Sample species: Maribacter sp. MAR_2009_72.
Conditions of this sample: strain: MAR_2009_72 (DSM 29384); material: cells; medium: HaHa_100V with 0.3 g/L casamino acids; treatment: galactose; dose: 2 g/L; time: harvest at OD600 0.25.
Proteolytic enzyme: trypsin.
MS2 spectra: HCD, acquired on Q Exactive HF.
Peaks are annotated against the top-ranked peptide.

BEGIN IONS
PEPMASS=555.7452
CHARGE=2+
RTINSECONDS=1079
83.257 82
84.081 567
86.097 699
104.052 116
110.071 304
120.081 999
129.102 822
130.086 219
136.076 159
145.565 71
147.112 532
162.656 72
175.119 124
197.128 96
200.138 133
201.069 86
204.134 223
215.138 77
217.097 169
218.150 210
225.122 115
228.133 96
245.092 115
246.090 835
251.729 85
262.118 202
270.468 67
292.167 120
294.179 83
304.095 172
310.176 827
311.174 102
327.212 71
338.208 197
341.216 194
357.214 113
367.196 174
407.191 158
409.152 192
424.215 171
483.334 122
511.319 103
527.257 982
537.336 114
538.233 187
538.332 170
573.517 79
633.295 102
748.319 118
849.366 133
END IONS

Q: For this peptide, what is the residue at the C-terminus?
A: Lysine, symbol K.

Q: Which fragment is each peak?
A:
- 120.08: imm F
- 129.10: y1-H2O
- 84.08: imm K-NH3
- 147.11: y1
- 110.07: imm H
- 204.13: y2
- 130.09: y1-NH3
- 262.12: b2
- 367.20: y3
- 136.08: imm Y
- 849.37: y7
- 748.32: y6
- 245.09: b2-NH3
- 633.30: y5

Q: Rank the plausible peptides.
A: FNTDHEYGK - 99%

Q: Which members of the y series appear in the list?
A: y1, y2, y3, y5, y6 and y7.

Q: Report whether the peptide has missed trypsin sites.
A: It has none.